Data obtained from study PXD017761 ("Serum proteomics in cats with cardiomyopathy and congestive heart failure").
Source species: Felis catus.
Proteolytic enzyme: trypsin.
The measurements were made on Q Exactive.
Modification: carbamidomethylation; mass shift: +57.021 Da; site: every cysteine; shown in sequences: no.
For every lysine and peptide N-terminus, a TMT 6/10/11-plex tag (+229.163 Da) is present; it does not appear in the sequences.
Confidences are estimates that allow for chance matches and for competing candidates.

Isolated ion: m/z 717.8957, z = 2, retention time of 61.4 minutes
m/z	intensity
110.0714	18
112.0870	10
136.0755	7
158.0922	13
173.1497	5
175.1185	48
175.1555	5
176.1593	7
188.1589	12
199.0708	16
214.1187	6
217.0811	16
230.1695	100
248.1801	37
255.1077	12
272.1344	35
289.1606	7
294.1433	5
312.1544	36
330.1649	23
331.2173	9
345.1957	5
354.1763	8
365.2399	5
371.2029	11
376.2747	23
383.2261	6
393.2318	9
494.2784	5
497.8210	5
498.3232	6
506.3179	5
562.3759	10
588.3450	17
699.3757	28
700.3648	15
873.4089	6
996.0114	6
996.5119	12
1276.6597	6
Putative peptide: TYYTDSVK, probability 40%
Fragment ions:
- 376.2747: y(1)
- 562.3759: y(3)
- 331.2173: b(1)
- 494.2784: b(2)
- 873.4089: b(5)
- 136.0755: imm(Y)
- 230.1695: intact tag